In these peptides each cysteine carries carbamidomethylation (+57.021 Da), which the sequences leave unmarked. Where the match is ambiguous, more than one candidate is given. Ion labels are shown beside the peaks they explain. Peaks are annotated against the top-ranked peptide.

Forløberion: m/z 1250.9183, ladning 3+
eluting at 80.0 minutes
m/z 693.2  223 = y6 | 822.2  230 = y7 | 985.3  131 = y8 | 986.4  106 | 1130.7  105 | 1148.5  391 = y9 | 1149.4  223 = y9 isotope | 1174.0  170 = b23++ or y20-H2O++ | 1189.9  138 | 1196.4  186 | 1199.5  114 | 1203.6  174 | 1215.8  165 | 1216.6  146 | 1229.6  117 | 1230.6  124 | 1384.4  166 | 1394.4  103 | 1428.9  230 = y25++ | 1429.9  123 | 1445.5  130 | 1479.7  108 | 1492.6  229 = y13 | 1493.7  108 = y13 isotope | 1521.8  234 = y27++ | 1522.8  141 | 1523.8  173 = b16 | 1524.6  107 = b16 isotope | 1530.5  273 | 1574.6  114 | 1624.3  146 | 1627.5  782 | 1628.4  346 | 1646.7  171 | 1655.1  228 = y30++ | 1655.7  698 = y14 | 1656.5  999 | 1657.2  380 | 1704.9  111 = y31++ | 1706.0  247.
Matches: {"AVATVGPISVAM[+15.9949]DASHPSLQFYSSGIYYEPN[+0.9840]CSSK": "fair"}
Measured neutral mass: 3749.733 Da

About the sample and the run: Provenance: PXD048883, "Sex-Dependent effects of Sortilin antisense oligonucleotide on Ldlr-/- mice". The origin of the sample is Mus musculus. Sample details: material: aortic arch; genotype: Ldlr knockout; medium: high-fat diet; time: 15 weeks of treatment; treatment: control antisense oligonucleotide (ASO-CT). Digestion was done with trypsin. For these measurements the instrument was Orbitrap Fusion Lumos and fragmentation was done by CID. MS2 resolution: low (0.5 m/z tolerance).